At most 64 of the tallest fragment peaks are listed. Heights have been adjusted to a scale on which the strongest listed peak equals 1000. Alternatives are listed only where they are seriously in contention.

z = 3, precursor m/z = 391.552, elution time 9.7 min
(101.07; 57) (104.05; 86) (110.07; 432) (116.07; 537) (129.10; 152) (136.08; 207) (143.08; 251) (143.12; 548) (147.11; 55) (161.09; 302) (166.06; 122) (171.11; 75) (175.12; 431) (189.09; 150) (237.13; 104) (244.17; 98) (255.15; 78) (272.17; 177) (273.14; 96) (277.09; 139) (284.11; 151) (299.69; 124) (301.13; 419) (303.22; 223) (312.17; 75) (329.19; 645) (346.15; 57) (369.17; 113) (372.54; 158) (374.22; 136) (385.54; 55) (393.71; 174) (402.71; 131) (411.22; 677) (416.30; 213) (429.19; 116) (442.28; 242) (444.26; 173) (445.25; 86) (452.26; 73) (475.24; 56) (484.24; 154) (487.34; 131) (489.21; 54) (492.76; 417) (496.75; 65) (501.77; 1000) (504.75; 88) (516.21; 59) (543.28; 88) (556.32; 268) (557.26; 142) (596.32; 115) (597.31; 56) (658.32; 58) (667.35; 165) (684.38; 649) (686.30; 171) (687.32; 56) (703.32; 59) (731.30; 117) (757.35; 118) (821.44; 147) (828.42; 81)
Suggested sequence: GLDRDEALKR - 99%
Intensity explained: 27% | Protein: Dephospho-CoA kinase (coaE, A0A1M6G3C4) | Neutral mass: 1171.634 Da | Residues the ladder does not order: R4-E6
Assigned peaks:
y1	175.12
y2	303.22
y3	416.30
y4	487.34
y4 2+	244.17
y7 2+	444.26
y8 2+	501.77
y9 3+	372.54
b2	171.11
b7	757.35
y5-H2O 2+	299.69
a2	143.12
parent-H2O 3+	385.54
int(DRDE)	516.21
Probably co-isolated: STYHQNLGPR (3+, m/z 391.53): b2 189.09, y2 272.17, y3 329.19, y4 442.28, b4 489.21, y5 556.32, y6 684.38, y7 821.44

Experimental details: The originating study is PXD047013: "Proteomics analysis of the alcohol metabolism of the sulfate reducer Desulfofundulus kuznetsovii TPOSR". The sample originates from Desulfofundulus sp. TPOSR. Conditions of this sample: strain: TPOSR (DSM 110707); genome: GCF_011393055.1; material: cells; treatment: lactate (20 mM) as electron donor; time: mid-exponential phase. Digestion enzyme: trypsin. The instrument was Orbitrap Exploris 480, and the fragmentation method was HCD.